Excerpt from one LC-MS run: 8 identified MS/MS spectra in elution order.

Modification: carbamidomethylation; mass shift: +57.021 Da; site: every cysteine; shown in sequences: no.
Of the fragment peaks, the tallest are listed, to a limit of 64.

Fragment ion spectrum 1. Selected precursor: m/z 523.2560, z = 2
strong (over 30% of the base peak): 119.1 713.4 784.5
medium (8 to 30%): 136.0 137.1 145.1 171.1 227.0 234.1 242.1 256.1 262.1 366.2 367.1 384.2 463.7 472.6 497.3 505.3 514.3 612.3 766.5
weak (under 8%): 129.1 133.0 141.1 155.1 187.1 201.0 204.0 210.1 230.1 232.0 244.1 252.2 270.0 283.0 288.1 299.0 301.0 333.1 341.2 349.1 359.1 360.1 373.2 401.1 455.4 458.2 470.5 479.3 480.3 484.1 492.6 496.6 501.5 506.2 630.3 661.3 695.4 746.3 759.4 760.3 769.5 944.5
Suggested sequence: TCATDLQTK(+8)
Estimated confidence: confident, 99%
Explained intensity: 53%
Neutral mass: 1044.497 Da
Residues the ladder does not order: none
Assignments:
  155.1 y1
  256.1 y2
  384.2 y3
  497.3 y4
  612.3 y5
  713.4 y6
  784.5 y7
  944.5 y8
  262.1 b2
  333.1 b3
  137.1 y1-H2O
  366.2 y3-H2O
  367.1 y3-NH3
  479.3 y4-H2O
  695.4 y6-H2O
  766.5 y7-H2O
  463.7 y8-H2O 2+
  244.1 b2-H2O
  234.1 a2
  514.3 precursor-H2O 2+

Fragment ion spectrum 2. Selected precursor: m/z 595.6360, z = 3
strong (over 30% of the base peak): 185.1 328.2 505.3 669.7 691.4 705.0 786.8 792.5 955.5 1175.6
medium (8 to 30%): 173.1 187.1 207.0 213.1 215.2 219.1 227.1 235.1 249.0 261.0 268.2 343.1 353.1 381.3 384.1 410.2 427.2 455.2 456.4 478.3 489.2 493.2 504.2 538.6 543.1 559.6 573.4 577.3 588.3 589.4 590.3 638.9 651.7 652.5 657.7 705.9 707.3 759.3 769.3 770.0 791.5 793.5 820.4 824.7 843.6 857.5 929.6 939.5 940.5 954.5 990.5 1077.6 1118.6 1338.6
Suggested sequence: VLYAYGYYTGEPSK(+8)R(+10)
Estimated confidence: confident, 99%
Explained intensity: 42%
Neutral mass: 1783.886 Da
Residues the ladder does not order: Y3-A4, G10-E11, P12-K14
Assignments:
  185.1 y1
  505.3 y4
  691.4 y6
  792.5 y7
  955.5 y8
  478.3 y8 2+
  1118.6 y9
  1175.6 y10
  588.3 y10 2+
  1338.6 y11
  669.7 y11 2+
  786.8 y13 2+
  843.6 y14 2+
  213.1 b2
  793.5 y7 M+1

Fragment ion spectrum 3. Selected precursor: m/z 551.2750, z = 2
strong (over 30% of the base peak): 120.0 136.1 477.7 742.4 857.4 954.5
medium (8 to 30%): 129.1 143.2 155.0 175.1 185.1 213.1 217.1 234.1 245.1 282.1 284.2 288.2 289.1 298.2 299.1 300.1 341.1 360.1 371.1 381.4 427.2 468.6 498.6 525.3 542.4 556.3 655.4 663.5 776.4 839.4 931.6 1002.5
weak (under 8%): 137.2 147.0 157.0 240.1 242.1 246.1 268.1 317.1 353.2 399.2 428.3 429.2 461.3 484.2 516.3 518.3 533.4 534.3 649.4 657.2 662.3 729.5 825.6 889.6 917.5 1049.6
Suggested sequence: FPDSVEELR(+10)
Estimated confidence: confident, 99%
Explained intensity: 47%
Neutral mass: 1100.535 Da
Residues the ladder does not order: none
Assignments:
  185.1 y1
  298.2 y2
  427.2 y3
  556.3 y4
  655.4 y5
  742.4 y6
  857.4 y7
  954.5 y8
  477.7 y8 2+
  245.1 b2
  360.1 b3
  917.5 b8
  839.4 y7-H2O
  657.2 b6-H2O
  217.1 a2
  518.3 a5
  542.4 precursor-H2O 2+

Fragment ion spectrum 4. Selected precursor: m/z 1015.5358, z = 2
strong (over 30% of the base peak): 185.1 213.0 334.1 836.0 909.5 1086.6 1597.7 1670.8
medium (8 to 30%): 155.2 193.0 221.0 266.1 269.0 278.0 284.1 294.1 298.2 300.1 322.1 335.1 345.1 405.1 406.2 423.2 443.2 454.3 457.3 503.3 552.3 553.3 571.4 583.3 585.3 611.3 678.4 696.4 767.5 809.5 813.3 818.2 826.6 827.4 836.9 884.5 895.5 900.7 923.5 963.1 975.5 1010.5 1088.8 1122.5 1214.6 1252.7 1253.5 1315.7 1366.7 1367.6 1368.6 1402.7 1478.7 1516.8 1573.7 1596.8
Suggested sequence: VLFPGNSTQYNILEGLEK(+8)
Estimated confidence: confident, 99%
Explained intensity: 49%
Neutral mass: 2029.057 Da
Residues the ladder does not order: V1-L2, G15-L16
Assignments:
  155.2 y1
  284.1 y2
  454.3 y4
  583.3 y5
  696.4 y6
  809.5 y7
  923.5 y8
  1086.6 y9
  1214.6 y10
  1315.7 y11
  1402.7 y12
  1516.8 y13
  1573.7 y14
  1670.8 y15
  836.0 y15 2+
  909.5 y16 2+
  213.0 b2
  457.3 b4
  266.1 y2-H2O
  678.4 y6-H2O
  611.3 b6-NH3
  185.1 a2

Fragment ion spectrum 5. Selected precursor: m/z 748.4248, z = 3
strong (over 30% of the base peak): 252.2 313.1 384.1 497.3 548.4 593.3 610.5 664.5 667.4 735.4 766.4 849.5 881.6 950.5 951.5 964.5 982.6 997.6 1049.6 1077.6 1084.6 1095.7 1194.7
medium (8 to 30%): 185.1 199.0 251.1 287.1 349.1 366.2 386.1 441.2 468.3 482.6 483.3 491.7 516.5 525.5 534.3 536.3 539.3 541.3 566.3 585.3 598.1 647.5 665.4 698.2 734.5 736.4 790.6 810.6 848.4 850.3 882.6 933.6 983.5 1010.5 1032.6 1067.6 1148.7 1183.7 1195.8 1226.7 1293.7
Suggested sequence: VFHLLGVDTLVVTNAAGGLNPK(+8)
Estimated confidence: confident, 99%
Explained intensity: 76%
Neutral mass: 2242.253 Da
Residues the ladder does not order: V1-H3, G18-L19, P21-K22
Assignments:
  252.2 y2
  366.2 y3
  536.3 y5
  593.3 y6
  664.5 y7
  735.4 y8
  849.5 y9
  950.5 y10
  1049.6 y11
  525.5 y11 2+
  1148.7 y12
  384.1 b3
  497.3 b4
  610.5 b5
  667.4 b6
  766.4 b7
  881.6 b8
  441.2 b8 2+
  982.6 b9
  491.7 b9 2+
  1095.7 b10
  548.4 b10 2+
  1194.7 b11
  598.1 b11 2+
  1293.7 b12
  647.5 b12 2+
  698.2 b13 2+
  790.6 b15 2+
  933.6 y10-NH3
  1032.6 y11-NH3
  516.5 y11-H2O 2+
  964.5 b9-H2O
  1077.6 b10-H2O
  1067.6 a10
  665.4 y7 M+1
  736.4 y8 M+1
  850.3 y9 M+1
  882.6 b8 M+1
  951.5 y10 M+1
  983.5 b9 M+1
  1195.8 b11 M+1

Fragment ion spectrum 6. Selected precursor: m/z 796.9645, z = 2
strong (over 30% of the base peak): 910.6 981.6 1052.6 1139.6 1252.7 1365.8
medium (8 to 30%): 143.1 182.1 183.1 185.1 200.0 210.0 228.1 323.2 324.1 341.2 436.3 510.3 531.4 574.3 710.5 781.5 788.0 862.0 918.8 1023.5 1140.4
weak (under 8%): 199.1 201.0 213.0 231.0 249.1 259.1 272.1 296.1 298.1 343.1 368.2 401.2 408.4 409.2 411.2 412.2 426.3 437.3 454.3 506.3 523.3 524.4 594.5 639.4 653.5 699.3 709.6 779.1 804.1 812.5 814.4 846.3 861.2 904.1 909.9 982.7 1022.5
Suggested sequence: QVLLSAAEAAEVILR(+10)
Estimated confidence: confident, 99%
Explained intensity: 69%
Neutral mass: 1591.914 Da
Residues the ladder does not order: Q1-V2
Assignments:
  185.1 y1
  298.1 y2
  411.2 y3
  510.3 y4
  639.4 y5
  710.5 y6
  781.5 y7
  910.6 y8
  981.6 y9
  1052.6 y10
  1139.6 y11
  1252.7 y12
  1365.8 y13
  228.1 b2
  341.2 b3
  454.3 b4
  812.5 b8
  210.0 b2-H2O
  323.2 b3-H2O
  436.3 b4-H2O
  523.3 b5-H2O
  594.5 b6-H2O
  200.0 a2
  426.3 a4
  788.0 precursor-H2O 2+
  982.7 y9 M+1

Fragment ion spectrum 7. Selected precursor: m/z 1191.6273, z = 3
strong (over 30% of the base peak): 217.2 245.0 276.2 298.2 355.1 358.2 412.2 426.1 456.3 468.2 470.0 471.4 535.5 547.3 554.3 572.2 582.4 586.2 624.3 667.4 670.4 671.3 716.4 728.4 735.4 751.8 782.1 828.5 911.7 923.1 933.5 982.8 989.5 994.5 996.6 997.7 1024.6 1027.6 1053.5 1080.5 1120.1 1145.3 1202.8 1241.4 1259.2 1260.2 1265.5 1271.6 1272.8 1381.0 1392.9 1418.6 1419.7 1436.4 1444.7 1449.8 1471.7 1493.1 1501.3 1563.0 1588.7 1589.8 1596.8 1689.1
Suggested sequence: LTPFIIQENLNLALNSASAIGCHVVNIGAEDLR(+10)
Estimated confidence: fairly confident, 90%
Explained intensity: 25%
Neutral mass: 3571.860 Da
Residues the ladder does not order: L1-I5, E8-N9, N11-A13, L14-A19, C22-V24, V25-I27, G28-D31, L32-R33
Assignments:
  298.2 y2
  670.4 y6
  996.6 y9
  1392.9 y12
  1449.8 y13
  1563.0 y14
  1053.5 y20 2+
  1202.8 y23 2+
  1259.2 y24 2+
  1381.0 y26 2+
  1444.7 y27 2+
  1501.3 y28 2+
  572.2 b5
  997.7 y9 M+1

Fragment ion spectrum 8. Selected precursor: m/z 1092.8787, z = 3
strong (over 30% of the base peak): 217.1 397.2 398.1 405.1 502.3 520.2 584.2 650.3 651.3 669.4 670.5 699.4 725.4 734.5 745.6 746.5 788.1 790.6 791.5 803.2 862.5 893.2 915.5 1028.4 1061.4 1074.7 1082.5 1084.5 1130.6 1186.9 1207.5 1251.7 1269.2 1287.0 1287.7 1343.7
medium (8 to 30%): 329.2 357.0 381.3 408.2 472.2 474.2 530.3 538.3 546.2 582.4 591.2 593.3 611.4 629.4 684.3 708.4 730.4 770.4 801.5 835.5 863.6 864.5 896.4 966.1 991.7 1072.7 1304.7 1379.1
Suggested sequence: AAFDDAIAELDTLSEESYK(+8)DSTLIMQLLR(+10)
Estimated confidence: fairly confident, 90%
Explained intensity: 25%
Neutral mass: 3275.614 Da
Residues the ladder does not order: A1-D4, D11-L13, S14-D20, S21-R29
Assignments:
  1084.5 y9
  966.1 y16 2+
  1130.6 y19 2+
  1186.9 y20 2+
  1251.7 y21 2+
  1287.0 y22 2+
  1343.7 y23 2+
  1379.1 y24 2+
  405.1 b4
  520.2 b5
  591.2 b6
  708.4 b14-H2O 2+
  896.4 y7 or y23 3+

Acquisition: The biological material was derived from Homo sapiens. The study maps the human mitochondrial TOM complex interactome and identifies TRABD as a new interactor. In this dataset, HEK293 cells were treated with TRABD siRNA or non-targeting siRNA, SILAC labelled, and lysates were mixed to measure the effect of TRABD knockdown on the cellular proteome, in four biological replicates with a label switch. Proteolysis was carried out with trypsin. Fragment spectra were generated by HCD and measured on Orbitrap Ascend. Fragment masses are of low resolution, good to about 0.5 m/z.